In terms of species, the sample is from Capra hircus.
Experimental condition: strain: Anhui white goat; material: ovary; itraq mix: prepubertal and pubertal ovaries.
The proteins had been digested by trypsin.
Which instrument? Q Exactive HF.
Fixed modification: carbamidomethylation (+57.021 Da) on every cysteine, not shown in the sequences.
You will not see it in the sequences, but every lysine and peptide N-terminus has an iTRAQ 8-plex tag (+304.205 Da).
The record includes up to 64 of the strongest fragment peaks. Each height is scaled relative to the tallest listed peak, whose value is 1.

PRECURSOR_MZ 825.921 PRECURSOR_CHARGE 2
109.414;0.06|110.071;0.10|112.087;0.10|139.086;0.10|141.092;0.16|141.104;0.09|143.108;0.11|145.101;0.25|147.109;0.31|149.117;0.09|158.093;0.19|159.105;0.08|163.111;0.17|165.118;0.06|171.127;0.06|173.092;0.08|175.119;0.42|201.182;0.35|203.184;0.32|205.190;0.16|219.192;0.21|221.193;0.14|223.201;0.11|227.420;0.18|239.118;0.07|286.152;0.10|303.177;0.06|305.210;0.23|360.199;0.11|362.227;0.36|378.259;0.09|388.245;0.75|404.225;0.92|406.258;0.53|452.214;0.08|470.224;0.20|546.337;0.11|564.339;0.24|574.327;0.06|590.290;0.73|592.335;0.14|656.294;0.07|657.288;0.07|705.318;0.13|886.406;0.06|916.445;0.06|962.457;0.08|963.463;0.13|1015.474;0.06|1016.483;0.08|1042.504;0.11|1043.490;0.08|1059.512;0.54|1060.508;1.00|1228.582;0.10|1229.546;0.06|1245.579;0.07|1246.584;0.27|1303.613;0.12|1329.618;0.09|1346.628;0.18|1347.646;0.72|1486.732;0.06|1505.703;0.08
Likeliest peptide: TWPGTVDADTAGR (99%)
Mods: only the fixed ones | Calculated mass: 1649.8316 Da | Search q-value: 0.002 | Precursor neutral mass: 1649.827 Da
Ions assigned:
y4 404.225
y6 590.290
y11 1059.512
b1 406.258
y1 175.119
a2 564.339
tag ion 305.210
internal PGTVD 470.224
y1-17 158.093
b2 592.335
y7 705.318
y3-17 286.152
imm(R-17) 112.087
y12-17 1228.582
a1 378.259
y10 962.457
y12 1245.579
b2-18 574.327
y3 303.177